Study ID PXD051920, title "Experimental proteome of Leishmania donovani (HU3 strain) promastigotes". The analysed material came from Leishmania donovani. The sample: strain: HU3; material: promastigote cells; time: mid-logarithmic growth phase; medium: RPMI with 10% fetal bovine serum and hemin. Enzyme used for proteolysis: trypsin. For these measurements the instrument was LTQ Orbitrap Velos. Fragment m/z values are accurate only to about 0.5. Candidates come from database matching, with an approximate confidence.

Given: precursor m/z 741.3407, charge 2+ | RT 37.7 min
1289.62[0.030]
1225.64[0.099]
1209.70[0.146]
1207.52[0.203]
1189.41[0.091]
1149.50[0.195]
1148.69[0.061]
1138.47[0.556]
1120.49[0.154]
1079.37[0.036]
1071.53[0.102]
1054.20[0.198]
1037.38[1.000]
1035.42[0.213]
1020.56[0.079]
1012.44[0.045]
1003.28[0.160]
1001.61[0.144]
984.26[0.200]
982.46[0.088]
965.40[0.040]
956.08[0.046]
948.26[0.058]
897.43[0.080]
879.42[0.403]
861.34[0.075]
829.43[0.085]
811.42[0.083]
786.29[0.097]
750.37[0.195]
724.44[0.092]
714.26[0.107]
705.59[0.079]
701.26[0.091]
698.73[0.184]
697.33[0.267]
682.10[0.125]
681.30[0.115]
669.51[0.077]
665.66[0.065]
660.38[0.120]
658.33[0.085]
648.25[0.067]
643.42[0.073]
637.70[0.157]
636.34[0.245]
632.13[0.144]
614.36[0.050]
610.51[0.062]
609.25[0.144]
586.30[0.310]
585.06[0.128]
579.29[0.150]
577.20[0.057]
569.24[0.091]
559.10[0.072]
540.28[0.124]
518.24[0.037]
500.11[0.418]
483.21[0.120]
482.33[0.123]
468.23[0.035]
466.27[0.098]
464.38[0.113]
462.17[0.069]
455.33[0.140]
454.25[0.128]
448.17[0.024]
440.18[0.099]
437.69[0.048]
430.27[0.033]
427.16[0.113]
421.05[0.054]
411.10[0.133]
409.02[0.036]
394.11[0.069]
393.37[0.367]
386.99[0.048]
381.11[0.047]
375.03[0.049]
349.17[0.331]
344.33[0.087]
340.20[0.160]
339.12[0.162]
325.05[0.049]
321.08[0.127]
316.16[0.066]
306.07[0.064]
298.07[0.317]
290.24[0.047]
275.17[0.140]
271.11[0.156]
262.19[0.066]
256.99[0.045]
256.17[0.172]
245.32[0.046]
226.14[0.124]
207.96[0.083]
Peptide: GGAASTGTENATAMSR
Posterior probability: 99%
Molecular formula: C56H96N20O25S
Calculated mass: 1480.6576 Da
Mass error: +6.2 ppm
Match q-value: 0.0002
Interpreted peaks:
y2	262.19
a5	316.16
y3	393.37
b6-H2O	427.16
y8++	440.18
y4	464.38
y6	636.34
b9-H2O	714.26
y7	750.37
b10-NH3	829.43
y8-H2O	861.34
y8	879.42
y10	1037.38
b13-H2O	1071.53
y11-H2O	1120.49
y11	1138.47
y12-H2O	1207.52
y12	1225.64
b15-H2O	1289.62